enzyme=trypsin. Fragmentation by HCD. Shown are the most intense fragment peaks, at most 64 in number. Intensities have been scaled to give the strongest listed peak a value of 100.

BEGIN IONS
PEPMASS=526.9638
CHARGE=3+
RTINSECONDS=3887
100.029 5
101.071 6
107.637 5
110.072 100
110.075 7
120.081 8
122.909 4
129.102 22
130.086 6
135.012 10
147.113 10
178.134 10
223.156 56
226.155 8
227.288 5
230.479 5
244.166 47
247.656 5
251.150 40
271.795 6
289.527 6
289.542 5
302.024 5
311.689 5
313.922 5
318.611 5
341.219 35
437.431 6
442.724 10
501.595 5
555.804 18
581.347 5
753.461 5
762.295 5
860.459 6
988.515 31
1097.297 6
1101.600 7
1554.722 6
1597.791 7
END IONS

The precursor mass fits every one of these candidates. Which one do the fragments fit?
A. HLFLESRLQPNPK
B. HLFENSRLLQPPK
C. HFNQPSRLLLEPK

B, i.e. HLFENSRLLQPPK. Count the b and y ions that match: 3 for A, 6 for B and 2 for C.

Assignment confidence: 0.99
Interpreted peaks:
101.071 → immonium Q
110.072 → immonium H
120.081 → immonium F
129.102 → y1-18
130.086 → y1-17
147.113 → y1
223.156 → a2
226.155 → y2-18
244.166 → y2
251.150 → b2
341.219 → y3
442.724 → b7^2
555.804 → b9^2